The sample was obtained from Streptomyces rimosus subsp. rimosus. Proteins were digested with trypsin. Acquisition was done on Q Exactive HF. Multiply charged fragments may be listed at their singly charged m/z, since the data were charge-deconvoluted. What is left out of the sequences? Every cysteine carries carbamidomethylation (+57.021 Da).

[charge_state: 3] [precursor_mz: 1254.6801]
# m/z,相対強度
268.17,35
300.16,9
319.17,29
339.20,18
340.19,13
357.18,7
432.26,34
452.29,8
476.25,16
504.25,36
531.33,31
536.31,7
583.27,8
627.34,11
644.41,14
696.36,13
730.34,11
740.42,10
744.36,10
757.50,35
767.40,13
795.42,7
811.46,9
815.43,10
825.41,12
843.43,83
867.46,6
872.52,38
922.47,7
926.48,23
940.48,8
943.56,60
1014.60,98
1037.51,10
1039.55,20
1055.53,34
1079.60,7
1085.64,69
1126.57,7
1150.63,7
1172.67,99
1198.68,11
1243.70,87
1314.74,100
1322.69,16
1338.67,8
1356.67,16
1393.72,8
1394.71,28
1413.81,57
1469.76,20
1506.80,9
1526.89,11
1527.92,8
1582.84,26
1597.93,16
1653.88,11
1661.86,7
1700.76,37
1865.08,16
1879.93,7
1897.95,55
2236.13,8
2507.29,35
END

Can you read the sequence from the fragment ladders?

Precursor m/z 1254.6801 at 3+ works out to 3761.018 Da neutral mass.

y fragments, read from the C-terminus, starting with one water and one proton (19.018):
y ion 319.17: +300.15 = an open gap
y ion 432.26: +113.09 = L/I
y ion 531.33: +99.07 = V
y ion 644.41: +113.08 = L/I
y ion 757.50: +113.09 = L/I
y ion 872.52: +115.02 = D
y ion 943.56: +71.04 = A
y ion 1014.60: +71.04 = A
y ion 1085.64: +71.04 = A
y ion 1172.67: +87.03 = S
y ion 1243.70: +71.03 = A
y ion 1314.74: +71.04 = A
y ion 1413.81: +99.07 = V
y ion 1526.89: +113.08 = L/I
y ion 1597.93: +71.04 = A
y ion 1865.08: +267.15 = an open gap
From the end of the y ladder to the whole peptide (MH+): 1896.95 = an open gap

From a start of one proton (1.007), the b ions read from the N-terminal end:
b ion 300.16: +299.15 = a gap that fits L/I + W (order open)
b ion 357.18: +57.02 = G
b ion 504.25: +147.07 = F
b ion 730.34: +226.09 = a gap that fits E + P (order open)
b ion 843.43: +113.09 = L/I
b ion 940.48: +97.05 = P
b ion 1039.55: +99.07 = V
b ion 1126.57: +87.02 = S
b ion 1356.67: +230.10 = a gap that fits E + T, or M + V (order open)
b ion 1469.76: +113.09 = L/I
b ion 1582.84: +113.08 = L/I
b ion 1653.88: +71.04 = A
b ion 1897.95: +244.07 = a gap that fits D + E, or M(+15.99) + P (order open)
b ion 2236.13: +338.18 = an open gap

What the steps support is {299.15}GF{226.09}LPVS{230.10}LLA{244.07}{267.15}ALVAASAAADLLVL{300.15}; they leave the rest open. Read L as L or I.

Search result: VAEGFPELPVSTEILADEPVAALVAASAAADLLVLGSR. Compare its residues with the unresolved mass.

The gap of 299.15 is VAE, calculated 299.148.
The gap of 226.09 is PE, calculated 226.095.
The gap of 230.10 is TE, calculated 230.090.
The gap of 244.07 is DE, calculated 244.070.
The gap of 267.15 is PVA, calculated 267.158.
The gap of 300.15 is GSR, calculated 300.155.
Total: 3761.014 Da calculated, 3761.018 Da from the precursor.

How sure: very strong, 99%
Peak labels: int PVA 268.17 | b3+ 300.16 | y3+ 319.17 | int PVAA 339.20 | int PEL 340.19 | b4+ 357.18 | y4+ 432.26 | int PVAAL 452.29 | a5+ 476.25 | b5+ 504.25 | y5+ 531.33 | int PELPV 536.31 | int PVSTEI 627.34 | y6+ 644.41 | b7+ 730.34 | y7+ 757.50 | a8+ 815.43 | b8-H2O+ 825.41 | b8+ 843.43 | y8+ 872.52 | b9-H2O+ 922.47 | b9+ 940.48 | y9+ 943.56 | y10+ 1014.60 | b10+ 1039.55 | y11+ 1085.64 | b11+ 1126.57 | y12+ 1172.67 | y13+ 1243.70 | y14+ 1314.74 | b13-H2O+ 1338.67 | b13+ 1356.67 | y15+ 1413.81 | b14+ 1469.76 | y16+ 1526.89 | b15+ 1582.84 | y17+ 1597.93 | b16+ 1653.88 | y20+ 1865.08 | b18-H2O+ 1879.93 | b18+ 1897.95 | b22+ 2236.13